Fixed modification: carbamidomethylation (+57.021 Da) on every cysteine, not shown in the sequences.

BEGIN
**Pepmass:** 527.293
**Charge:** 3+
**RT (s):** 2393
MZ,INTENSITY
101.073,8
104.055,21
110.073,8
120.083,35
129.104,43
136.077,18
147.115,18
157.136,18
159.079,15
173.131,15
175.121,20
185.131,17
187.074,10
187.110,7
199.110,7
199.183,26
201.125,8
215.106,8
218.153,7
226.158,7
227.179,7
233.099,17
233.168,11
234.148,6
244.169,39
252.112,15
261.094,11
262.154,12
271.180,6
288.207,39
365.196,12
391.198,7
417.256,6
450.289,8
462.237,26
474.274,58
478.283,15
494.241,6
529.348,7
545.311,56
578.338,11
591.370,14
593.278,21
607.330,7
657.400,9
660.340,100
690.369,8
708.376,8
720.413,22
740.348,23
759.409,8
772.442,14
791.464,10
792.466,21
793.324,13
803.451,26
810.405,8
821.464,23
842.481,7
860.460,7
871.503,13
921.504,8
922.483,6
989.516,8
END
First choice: IINHLETVDAGEIR
Probability: 0.99
Chemical formula: C68H114N20O23
Calculated monoisotopic mass: 1578.8366 Da
Protein match: Polar amino acid ABC transporter ATP-binding protein (CKN69_11550, A0A7Z8G424)
Position in protein: 47-60
Measured neutral mass: 1578.857 Da
Residues whose order the peaks leave open: N3-H4
Labelled peaks: immonium H (110.073); int. DA-28 (159.079); int. TV-28 (173.131); y1 (175.121); int. DA (187.074); int. VD-28 (187.110); a2 (199.183); int. TV (201.125); int. VD (215.106); b2 (227.179); int. NH (252.112); y2-17 (271.180); y2 (288.207); int. INH (365.196); y3 (417.256); a4 (450.289); y4 (474.274); b4 (478.283); int. NHLE (494.241); y5 (545.311); b5 (591.370); y6 (660.340); b6 (720.413); y7 (759.409); b7-18 (803.451); b7 (821.464); y8 (860.460)

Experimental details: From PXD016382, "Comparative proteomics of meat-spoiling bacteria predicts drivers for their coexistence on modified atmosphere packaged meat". Sample conditions: material: bacterial cells; medium: meat simulation medium; time: exponential growth phase. Proteolytic enzyme: trypsin. Tandem mass spectra were obtained on Q Exactive HF-X by means of HCD fragmentation.